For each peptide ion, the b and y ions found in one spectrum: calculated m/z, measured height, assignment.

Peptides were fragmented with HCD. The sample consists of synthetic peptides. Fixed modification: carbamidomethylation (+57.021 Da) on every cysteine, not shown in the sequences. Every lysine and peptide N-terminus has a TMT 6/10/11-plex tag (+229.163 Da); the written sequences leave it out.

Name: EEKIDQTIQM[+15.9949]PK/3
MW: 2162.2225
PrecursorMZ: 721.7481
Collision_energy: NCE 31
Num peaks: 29
237.17 30 y_2++
310.69 10 y_3++
359.21 30 b_1
374.71 20 y_4++
376.28 50 y_1
423.26 30 b_3++
473.33 480 y_2
479.80 50 b_4++
488.26 30 b_2
537.32 999 b_5++
601.35 140 b_6++
620.36 90 y_3
651.87 360 b_7++
708.41 350 b_8++
748.42 130 y_4
772.44 430 b_9++
838.49 20 y_10++
845.96 170 b_10++
861.51 40 y_5
903.02 20 y_11++
958.60 10 b_4
962.55 50 y_6
1073.62 60 b_5
1090.61 130 y_7
1201.68 20 b_6
1205.64 20 y_8
1302.73 30 b_7
1415.81 30 b_8
1543.87 20 b_9

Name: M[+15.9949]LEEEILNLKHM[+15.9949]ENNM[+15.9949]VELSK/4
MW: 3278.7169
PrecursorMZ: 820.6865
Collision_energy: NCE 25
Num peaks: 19
376.28 154 y_1
463.31 461 y_2
576.39 384 y_3
658.03 154 b_12+++
701.04 154 b_13+++
705.43 692 y_4
739.05 154 b_14+++
777.07 230 b_15+++
796.88 154 y_11++
826.08 538 b_16+++
844.49 230 b_10++
859.10 999 b_17+++
877.42 77 b_5
902.12 615 b_18+++
913.02 77 b_11++
939.81 384 b_19+++
968.82 154 b_20+++
975.51 77 y_12++
990.50 77 b_6

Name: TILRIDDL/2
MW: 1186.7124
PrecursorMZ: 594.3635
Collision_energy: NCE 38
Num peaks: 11
132.10 60 y_1
247.13 70 y_2
331.22 120 b_1
357.25 230 b_4++
444.30 260 b_2
471.30 989 b_6++
528.82 999 b_7++
557.39 190 b_3
631.34 30 y_5
744.43 60 y_6
857.51 50 y_7

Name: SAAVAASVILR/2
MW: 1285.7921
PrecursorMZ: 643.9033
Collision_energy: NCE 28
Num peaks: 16
175.12 999 y_1
317.20 450 b_1
388.24 500 b_2
459.28 380 b_3
558.34 669 b_4
629.38 350 b_5
658.42 150 y_6
700.42 270 b_6
729.46 579 y_7
787.45 290 b_7
828.53 320 y_8
886.52 380 b_8
899.57 290 y_9
970.60 420 y_10
999.60 390 b_9
1112.69 330 b_10

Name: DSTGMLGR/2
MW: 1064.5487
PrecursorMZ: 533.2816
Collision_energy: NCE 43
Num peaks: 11
175.12 455 y_1
232.14 90 y_2
345.20 186 b_1
432.23 77 b_2
476.26 26 y_4
533.28 999 b_3
590.30 563 b_4
634.33 51 y_6
721.37 640 y_7
834.42 51 b_6
891.44 45 b_7

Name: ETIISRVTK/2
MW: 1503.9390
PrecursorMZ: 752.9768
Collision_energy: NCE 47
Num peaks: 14
359.21 759 b_1
376.28 440 y_1
460.26 999 b_2
465.28 90 b_6++
477.32 410 y_2
573.34 839 b_3
573.87 50 y_8++
576.39 200 y_3
686.43 470 b_4
773.46 130 b_5
819.52 50 y_5
929.56 90 b_6
1129.68 70 b_8
1146.74 100 y_8

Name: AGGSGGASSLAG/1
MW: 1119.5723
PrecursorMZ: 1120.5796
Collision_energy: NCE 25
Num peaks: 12
301.21 140 b_1
358.23 70 b_2
415.25 70 b_3
502.28 180 b_4
559.30 130 b_5
616.33 130 b_6
687.36 370 b_7
774.39 350 b_8
820.38 120 y_11
861.43 480 b_9
974.51 959 b_10
1045.55 999 b_11

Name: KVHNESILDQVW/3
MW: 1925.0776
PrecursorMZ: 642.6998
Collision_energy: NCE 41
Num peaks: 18
205.10 230 y_1
294.22 20 b_1++
304.17 40 y_2
343.75 40 b_2++
412.28 190 b_3++
469.30 210 b_4++
533.82 519 b_5++
577.34 999 b_6++
587.43 120 b_1
633.88 310 b_7++
686.50 50 b_2
690.42 130 b_8++
747.94 490 b_9++
811.97 30 b_10++
823.56 50 b_3
937.60 30 b_4
1066.64 20 b_5
1494.87 20 b_9

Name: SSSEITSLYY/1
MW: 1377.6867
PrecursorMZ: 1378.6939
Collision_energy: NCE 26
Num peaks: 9
317.20 30 b_1
404.23 40 b_2
491.27 30 b_3
620.31 280 b_4
733.39 460 b_5
834.44 420 b_6
921.47 549 b_7
1034.56 999 b_8
1197.62 999 b_9

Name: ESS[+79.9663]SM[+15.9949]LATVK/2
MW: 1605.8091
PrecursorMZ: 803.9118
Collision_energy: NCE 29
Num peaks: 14
359.21 519 b_1
376.28 999 y_1
446.24 240 b_2
475.34 330 y_2
576.39 480 y_3
647.43 420 y_4
700.28 30 b_4
760.51 220 y_5
847.31 50 b_5
907.55 40 y_6
960.39 70 b_6
994.58 170 y_7
1031.43 70 b_7
1231.55 40 b_9

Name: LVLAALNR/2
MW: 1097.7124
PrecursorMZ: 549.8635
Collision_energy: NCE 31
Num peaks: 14
175.12 599 y_1
289.16 70 y_2
343.25 649 b_1
402.25 30 y_3
442.32 450 b_2
473.28 120 y_4
544.32 290 y_5
555.41 330 b_3
626.44 519 b_4
657.40 519 y_6
697.48 999 b_5
756.47 819 y_7
810.57 460 b_6
924.61 300 b_7

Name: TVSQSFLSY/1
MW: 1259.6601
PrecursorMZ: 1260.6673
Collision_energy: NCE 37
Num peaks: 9
269.11 30 y_2
331.22 929 b_1
430.29 629 b_2
517.32 579 b_3
645.38 719 b_4
732.41 999 b_5
879.48 440 b_6
992.56 210 b_7
1079.59 70 b_8

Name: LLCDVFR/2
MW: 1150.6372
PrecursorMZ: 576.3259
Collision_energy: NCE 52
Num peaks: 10
175.12 999 y_1
322.19 170 y_2
343.25 759 b_1
421.26 440 y_3
456.34 380 b_2
536.28 40 y_4
616.37 120 b_3
696.31 40 y_5
731.40 480 b_4
809.40 20 y_6